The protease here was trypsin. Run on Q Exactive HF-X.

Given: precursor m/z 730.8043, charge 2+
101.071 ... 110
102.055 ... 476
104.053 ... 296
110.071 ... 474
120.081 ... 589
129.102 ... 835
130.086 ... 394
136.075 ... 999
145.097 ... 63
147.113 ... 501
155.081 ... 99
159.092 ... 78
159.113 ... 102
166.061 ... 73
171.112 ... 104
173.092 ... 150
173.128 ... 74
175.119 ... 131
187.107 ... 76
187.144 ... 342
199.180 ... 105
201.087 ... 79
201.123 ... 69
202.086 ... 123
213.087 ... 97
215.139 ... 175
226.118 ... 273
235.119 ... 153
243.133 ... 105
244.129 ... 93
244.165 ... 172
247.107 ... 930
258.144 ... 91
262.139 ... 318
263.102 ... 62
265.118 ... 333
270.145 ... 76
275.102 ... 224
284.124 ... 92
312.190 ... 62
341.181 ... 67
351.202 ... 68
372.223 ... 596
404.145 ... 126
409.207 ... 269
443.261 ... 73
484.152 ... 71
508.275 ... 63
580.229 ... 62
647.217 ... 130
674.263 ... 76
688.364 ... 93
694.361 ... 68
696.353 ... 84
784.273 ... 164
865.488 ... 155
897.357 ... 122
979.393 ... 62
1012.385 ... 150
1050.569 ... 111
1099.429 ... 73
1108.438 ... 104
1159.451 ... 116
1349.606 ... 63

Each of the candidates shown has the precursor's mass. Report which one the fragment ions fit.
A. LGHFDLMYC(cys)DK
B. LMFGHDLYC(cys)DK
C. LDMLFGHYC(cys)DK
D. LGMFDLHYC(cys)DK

D; LGMFDLHYC(cys)DK. Matches (b and y ions) = 6 for A, 6 for B, 6 for C and 11 for D.

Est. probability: 90%
Fragment ions: imm. M at 104.053, imm. H at 110.071, imm. F at 120.081, y1-H2O+ at 129.102, y1-NH3+ at 130.086, imm. Y at 136.075, y1+ at 147.113, b2+ at 171.112, y2-H2O+ at 244.129, y2+ at 262.139, y3+ at 484.152, y8++ at 580.229, y4+ at 647.217, y10++ at 674.263, y5+ at 784.273, y6+ at 897.357, y7+ at 1012.385, y8+ at 1159.451